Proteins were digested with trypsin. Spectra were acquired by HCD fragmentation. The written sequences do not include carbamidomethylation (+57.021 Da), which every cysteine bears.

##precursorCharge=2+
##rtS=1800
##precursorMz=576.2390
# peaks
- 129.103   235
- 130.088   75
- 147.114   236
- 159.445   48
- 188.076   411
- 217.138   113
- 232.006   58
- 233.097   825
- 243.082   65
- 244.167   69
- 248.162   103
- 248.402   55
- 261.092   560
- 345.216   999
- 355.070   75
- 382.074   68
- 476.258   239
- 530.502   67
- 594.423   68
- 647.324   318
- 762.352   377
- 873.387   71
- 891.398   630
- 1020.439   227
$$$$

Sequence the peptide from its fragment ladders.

Neutral precursor mass: 1150.463 Da, from m/z 576.2390 at charge 2+.

The y series goes from the C-terminus, and its starting value is water plus a proton (19.018):
y1 147.114: +128.096 = K
y2 248.162: +101.048 = T
y3 345.216: +97.054 = P
y4 476.258: +131.042 = M
y6 647.324: +171.066 = possibly G + N (order not shown)
y7 762.352: +115.028 = perhaps D
y8 891.398: +129.046 = E
y9 1020.439: +129.041 = E
Mass difference, last y ion to MH+: 131.03 = M

Reading, N- to C-terminus: MEE[115.028 Da][171.066 Da]MPTK (unresolved stretches are given as masses).

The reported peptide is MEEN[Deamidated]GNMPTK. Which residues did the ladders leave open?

The gap of 115.028 is N[Deamidated], calculated 115.027.
The gap of 171.066 is GN, calculated 171.064.
Total: 1150.463 Da calculated, 1150.463 Da from the precursor.

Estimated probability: 99%
What each peak is: 129.103: y1-H2O+ | 130.088: y1-NH3+ | 147.114: y1+ | 233.097: a2+ | 243.082: b2-H2O+ | 248.162: y2+ | 261.092: b2+ | 345.216: y3+ | 476.258: y4+ | 647.324: y6+ | 762.352: y7+ | 873.387: y8-H2O+ | 891.398: y8+ | 1020.439: y9+